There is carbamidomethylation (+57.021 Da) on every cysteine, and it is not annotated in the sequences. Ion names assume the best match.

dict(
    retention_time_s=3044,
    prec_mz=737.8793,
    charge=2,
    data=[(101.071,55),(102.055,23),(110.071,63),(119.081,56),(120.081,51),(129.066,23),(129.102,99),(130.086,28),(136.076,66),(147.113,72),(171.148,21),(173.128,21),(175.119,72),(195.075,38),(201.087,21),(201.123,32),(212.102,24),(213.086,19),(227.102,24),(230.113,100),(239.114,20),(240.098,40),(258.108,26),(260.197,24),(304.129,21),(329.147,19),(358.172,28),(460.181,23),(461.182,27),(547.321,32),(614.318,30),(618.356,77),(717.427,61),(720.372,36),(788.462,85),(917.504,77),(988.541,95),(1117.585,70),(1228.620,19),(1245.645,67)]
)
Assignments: immonium Q = 101.07, immonium E = 102.06, internal SL-CO = 173.13, y1 = 175.12, internal EA = 201.09, internal SL = 201.12, b2-H2O = 212.10, b2-NH3 = 213.09, b2 = 230.11, internal QE-H2O = 240.10, internal QE = 258.11, internal QEA = 329.15, b3 = 358.17, y5 = 547.32, y12-H2O(2+) = 614.32, y6 = 618.36, y7 = 717.43, y8 = 788.46, y9 = 917.50, y10 = 988.54, y11 = 1117.59, y12-NH3 = 1228.62, y12 = 1245.65
Peptide call: TQQEAEAVASLATR (0.99)
Monoisotopic mass: 1473.7423 Da; Mass error: +1.2 ppm; Bonds covered: 9 of 13; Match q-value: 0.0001; Organism: Homo sapiens; Precursor neutral mass: 1473.744 Da

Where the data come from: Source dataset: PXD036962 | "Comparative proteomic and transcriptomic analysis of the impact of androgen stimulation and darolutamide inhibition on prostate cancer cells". This one is from Homo sapiens. Recorded for this sample: strain: VCaP; material: prostate cancer cell line. The proteins were cleaved with trypsin. The instrument was Q Exactive Plus, and the fragmentation method was HCD.